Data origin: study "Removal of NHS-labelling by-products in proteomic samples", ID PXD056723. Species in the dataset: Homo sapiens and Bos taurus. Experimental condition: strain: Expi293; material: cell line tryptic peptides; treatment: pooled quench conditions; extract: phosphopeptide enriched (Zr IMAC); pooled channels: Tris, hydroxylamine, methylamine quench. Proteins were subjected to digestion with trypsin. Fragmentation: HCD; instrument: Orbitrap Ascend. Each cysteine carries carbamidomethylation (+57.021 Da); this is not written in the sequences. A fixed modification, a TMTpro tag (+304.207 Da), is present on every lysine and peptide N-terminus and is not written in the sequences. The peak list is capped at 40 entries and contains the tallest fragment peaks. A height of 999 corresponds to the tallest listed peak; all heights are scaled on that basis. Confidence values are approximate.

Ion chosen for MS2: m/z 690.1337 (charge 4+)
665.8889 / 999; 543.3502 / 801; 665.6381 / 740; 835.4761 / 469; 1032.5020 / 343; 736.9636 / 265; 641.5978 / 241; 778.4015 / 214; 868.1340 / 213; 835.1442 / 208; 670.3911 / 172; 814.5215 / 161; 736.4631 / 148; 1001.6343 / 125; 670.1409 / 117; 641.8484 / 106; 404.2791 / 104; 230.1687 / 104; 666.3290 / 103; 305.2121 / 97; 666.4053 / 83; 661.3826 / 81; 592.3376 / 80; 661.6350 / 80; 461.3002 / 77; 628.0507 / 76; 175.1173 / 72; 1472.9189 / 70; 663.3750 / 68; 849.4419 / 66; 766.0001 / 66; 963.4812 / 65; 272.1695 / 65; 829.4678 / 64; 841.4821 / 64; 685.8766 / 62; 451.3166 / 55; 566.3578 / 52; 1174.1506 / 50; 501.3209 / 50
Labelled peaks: 175.1173 -> y1 +R, 272.1695 -> y2 +P, 1001.6343 -> y6, 501.3209 -> y6++, 766.0001 -> y8++ +PK, 814.5215 -> y9++ +P, 543.3502 -> y9+++, 404.2791 -> b1 +V, 461.3002 -> b2 +G, 592.3376 -> b3 +M, 663.3750 -> b4 +A, 778.4015 -> b5 +D, 849.4419 -> b6 +A, 963.4812 -> b7 +N, 1032.5020 -> b8-H3PO4, 665.6381 -> p-H3PO4++++, 685.8766 -> p-NH3++++, 305.2121 -> tag ion, 665.8889 -> p-H3PO4++++ M+1
Putative peptide: VGMADANS(ph)PPKPLSKPR (0.99)
Modifications: phosphorylation on S8; Matched intensity: 60%; Bonds covered: 12 of 16; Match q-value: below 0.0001; Source protein: DNA (cytosine-5)-methyltransferase 1 (DNMT1, P26358); Location: 120-136; Neutral mass: 2756.506 Da; Residues whose order the peaks leave open: P10-K11, P12-K15